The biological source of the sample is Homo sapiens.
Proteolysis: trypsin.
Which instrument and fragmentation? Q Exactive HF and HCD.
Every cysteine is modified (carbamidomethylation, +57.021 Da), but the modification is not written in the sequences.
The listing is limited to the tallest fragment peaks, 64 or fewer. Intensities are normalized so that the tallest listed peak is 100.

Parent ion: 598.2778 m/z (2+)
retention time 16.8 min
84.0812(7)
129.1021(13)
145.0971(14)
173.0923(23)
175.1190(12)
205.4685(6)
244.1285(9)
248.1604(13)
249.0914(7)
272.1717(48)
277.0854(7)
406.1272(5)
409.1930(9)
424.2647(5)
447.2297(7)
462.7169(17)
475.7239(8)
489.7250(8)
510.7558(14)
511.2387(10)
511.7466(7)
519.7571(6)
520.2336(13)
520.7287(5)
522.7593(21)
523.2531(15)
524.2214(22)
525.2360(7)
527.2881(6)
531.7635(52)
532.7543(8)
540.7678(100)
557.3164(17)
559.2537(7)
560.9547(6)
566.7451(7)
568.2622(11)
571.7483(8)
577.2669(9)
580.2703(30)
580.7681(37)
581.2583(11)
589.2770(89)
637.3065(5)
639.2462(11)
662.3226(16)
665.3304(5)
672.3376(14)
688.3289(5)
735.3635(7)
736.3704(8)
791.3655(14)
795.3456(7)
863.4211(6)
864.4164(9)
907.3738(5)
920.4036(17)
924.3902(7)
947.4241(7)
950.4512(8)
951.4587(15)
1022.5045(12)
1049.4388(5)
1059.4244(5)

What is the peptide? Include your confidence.
DHRDDREPR
Reliability: 0.90
Other possibilities: none

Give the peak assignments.
175.12: y1+; 272.17: y2+; 557.32: y4+; 672.34: y5+; 540.77: y8++; 409.19: b3+; 524.22: b4+; 639.25: b5+; 795.35: b6+; 924.39: b7+; 531.76: y8-H2O++; 907.37: b7-NH3+; 589.28: precursor-H2O++

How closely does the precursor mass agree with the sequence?
With a calculated m/z of 598.2818, the error comes to -6.6 ppm.

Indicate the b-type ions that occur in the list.
b3, b4, b5, b6 and b7.